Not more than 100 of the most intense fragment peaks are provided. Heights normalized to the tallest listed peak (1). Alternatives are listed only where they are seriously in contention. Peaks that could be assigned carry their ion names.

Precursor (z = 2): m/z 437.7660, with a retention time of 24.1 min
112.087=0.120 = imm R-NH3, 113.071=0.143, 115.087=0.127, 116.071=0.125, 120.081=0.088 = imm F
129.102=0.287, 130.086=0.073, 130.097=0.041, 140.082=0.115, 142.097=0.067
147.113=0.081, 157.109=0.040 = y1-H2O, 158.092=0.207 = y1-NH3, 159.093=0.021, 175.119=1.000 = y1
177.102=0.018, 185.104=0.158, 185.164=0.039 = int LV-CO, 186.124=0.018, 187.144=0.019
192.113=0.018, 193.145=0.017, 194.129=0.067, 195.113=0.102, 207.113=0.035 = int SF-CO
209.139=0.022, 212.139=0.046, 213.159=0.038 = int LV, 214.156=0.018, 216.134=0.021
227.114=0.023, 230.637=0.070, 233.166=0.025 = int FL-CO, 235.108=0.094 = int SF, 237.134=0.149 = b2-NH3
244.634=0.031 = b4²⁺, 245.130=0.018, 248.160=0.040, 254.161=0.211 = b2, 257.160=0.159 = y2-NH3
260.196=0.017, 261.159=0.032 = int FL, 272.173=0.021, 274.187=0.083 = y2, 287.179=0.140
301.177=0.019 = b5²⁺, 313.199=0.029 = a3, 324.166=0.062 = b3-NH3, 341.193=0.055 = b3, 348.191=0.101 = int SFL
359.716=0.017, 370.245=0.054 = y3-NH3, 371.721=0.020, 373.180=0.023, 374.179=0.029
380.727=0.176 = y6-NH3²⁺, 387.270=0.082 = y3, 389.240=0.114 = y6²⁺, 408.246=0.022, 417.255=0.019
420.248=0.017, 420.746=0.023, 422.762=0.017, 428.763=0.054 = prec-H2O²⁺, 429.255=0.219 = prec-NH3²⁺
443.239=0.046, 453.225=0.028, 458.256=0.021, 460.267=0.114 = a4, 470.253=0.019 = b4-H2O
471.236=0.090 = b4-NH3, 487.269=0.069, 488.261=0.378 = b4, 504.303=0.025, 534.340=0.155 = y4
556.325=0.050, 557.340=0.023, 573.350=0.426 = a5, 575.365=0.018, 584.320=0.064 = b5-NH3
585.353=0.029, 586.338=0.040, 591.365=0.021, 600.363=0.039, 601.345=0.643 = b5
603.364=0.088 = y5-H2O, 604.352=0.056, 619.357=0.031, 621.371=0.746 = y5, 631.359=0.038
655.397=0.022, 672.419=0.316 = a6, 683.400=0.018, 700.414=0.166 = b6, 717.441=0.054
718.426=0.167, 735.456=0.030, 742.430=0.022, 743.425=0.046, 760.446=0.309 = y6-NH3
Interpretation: PRSFLVR
Estimated confidence: firm, 99%
Elemental formula: C40H67N13O9; Calculated monoisotopic mass: 873.5185 Da; Mass error: -1.2 ppm; Residues the ladder does not order: none

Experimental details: The method of fragmentation was HCD. Source: synthetic peptides.